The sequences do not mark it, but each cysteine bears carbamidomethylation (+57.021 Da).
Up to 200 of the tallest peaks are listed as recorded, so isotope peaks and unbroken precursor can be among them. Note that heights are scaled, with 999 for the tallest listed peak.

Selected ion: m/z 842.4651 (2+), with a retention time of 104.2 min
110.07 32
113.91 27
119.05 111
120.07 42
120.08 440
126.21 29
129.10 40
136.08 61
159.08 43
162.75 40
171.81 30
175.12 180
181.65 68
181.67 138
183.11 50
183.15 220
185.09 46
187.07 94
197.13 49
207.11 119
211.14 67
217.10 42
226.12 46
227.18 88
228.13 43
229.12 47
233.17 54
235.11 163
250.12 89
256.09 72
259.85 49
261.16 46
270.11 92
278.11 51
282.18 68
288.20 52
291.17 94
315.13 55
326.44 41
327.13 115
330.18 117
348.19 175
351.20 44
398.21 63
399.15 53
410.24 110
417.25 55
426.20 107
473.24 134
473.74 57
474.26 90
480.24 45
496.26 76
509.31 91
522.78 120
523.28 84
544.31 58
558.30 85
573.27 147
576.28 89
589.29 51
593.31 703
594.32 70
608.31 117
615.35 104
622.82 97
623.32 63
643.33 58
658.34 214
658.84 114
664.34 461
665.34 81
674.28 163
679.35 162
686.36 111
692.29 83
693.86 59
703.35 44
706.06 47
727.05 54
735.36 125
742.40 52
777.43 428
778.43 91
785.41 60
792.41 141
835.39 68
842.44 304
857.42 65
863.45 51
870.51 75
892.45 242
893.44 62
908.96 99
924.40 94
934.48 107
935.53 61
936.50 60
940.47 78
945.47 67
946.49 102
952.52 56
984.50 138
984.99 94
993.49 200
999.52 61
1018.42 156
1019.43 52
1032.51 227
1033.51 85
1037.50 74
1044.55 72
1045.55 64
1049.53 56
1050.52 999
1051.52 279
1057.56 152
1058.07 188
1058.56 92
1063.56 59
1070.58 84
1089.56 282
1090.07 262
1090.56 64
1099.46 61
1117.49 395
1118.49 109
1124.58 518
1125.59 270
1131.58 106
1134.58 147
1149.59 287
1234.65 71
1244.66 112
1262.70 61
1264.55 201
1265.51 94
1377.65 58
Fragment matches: y1 at 175.12, y5 at 643.33, y6 at 742.40, y7 at 857.42, y10 at 1124.58, b2 at 235.11, b3 at 348.19, y8-H2O at 952.52, b2-H2O at 217.10, b3-H2O at 330.18, a2 at 207.11, imm H at 110.07, imm F at 120.08, y10 13C at 1125.59
Assignment: SFILVPGIDVPFHSR
Match confidence: fairly confident
Chemical formula: C80H122N20O20; Calculated mass: 1682.9144 Da; Precursor mass error: +0.7 ppm; Bond coverage: 7 of 14; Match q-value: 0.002; Source protein: Probable fatty acid synthase Fas (Fatty acid synthetase) (fas, P95029)
Likely co-fragmented peptide: FSIPLAQVSPHDVAEAAIAGM(+15.99)LSGK, 3+, precursor 842.44. Ions: y3 at 291.17, y6 at 608.31, y7 at 679.35, y12 at 1134.58

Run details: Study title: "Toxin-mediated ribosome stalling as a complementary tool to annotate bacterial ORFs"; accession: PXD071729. In terms of species, the sample is from Mycobacterium tuberculosis H37Rv. The sample was digested using trypsin. The mass spectrometer was Orbitrap Eclipse.